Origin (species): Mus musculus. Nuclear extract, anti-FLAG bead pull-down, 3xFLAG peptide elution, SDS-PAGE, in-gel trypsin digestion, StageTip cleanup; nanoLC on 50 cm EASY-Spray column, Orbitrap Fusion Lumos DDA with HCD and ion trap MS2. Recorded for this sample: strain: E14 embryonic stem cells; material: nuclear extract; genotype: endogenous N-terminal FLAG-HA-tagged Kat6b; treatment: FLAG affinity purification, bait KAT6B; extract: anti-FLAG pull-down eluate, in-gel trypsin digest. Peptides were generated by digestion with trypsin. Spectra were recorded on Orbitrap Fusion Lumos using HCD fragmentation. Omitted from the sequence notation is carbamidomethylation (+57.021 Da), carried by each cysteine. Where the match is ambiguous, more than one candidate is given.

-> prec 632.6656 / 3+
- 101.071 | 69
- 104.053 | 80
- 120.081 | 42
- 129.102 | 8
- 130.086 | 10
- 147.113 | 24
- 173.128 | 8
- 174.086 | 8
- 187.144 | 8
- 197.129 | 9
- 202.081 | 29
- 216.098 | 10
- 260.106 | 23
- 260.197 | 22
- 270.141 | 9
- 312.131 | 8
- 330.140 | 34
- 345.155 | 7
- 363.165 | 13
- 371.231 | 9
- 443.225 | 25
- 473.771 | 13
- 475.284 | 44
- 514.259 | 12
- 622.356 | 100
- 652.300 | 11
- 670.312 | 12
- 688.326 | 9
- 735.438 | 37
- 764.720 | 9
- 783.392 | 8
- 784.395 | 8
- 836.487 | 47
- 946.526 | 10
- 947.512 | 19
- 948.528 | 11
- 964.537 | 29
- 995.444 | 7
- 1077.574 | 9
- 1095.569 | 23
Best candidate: NSQLASSIMQTLFSQLK 0.99
PTMs: none
Chemical formula: C82H138N22O27S
Share of listed intensity explained: 88%
Bond coverage: 12 of 16
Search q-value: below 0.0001
From protein: Fanconi anemia group I protein homolog (Fanci, Q8K368)
Taxon: Mus musculus
Fragment assignments:
ion	m/z
y(5)	622.356
imm(M)	104.053
imm(Q)	101.071
y(7)	836.487
y(4)	475.284
imm(F)	120.081
y(6)	735.438
b(3)	330.140
b(2)	202.081
y(8)	964.537
b(4)	443.225
y(1)	147.113
int MQ	260.106
y(2)	260.197
y(8)-NH3	947.512
y(8)-H2O++	473.771
int FSQ	363.165
b(7)-H2O	670.312
b(5)	514.259
y(8)-H2O	946.526
int SQ	216.098
y(1)-NH3	130.086
y(3)-NH3	371.231
b(7)	688.326
y(9)-H2O	1077.574
y(1)-H2O	129.102
a(2)	174.086
b(8)-H2O	783.392
b(3)-H2O	312.131
int FSQ-H2O	345.155